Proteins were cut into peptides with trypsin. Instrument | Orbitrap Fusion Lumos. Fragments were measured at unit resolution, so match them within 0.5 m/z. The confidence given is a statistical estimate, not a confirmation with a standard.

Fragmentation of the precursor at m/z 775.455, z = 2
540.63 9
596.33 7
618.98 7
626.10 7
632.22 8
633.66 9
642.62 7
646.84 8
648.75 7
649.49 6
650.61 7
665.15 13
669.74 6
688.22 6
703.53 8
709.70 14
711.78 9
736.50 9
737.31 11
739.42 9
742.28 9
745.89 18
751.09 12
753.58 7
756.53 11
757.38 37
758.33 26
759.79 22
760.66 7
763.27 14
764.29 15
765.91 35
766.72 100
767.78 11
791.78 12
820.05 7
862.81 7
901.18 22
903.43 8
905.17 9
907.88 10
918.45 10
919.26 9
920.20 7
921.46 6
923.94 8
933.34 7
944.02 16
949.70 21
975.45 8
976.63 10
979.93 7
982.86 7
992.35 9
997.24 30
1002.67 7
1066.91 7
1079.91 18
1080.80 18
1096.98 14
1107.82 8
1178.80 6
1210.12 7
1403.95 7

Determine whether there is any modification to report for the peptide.
No, none.

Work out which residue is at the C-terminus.
That is lysine (K).

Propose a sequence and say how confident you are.
- QVLLFSATFPVTVK [95%]

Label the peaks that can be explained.
791.78 = y_7; 862.81 = y_8; 949.70 = y_9; 1096.98 = y_10; 1210.12 = y_11; 711.78 = y_13++; 759.79 = b_7; 1079.91 = y_10-NH3; 766.72 = precursor-H2O++; 760.66 = b_7 13C

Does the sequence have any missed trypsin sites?
Missed sites: 0.

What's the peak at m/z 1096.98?
The annotation at m/z 1096.98 is y_10, which stands for the last 10 residues (FSATFPVTVK), charge 1+.

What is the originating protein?
RNA helicase (SELMODRAFT_158648, D8SVC8), residues 163 to 176.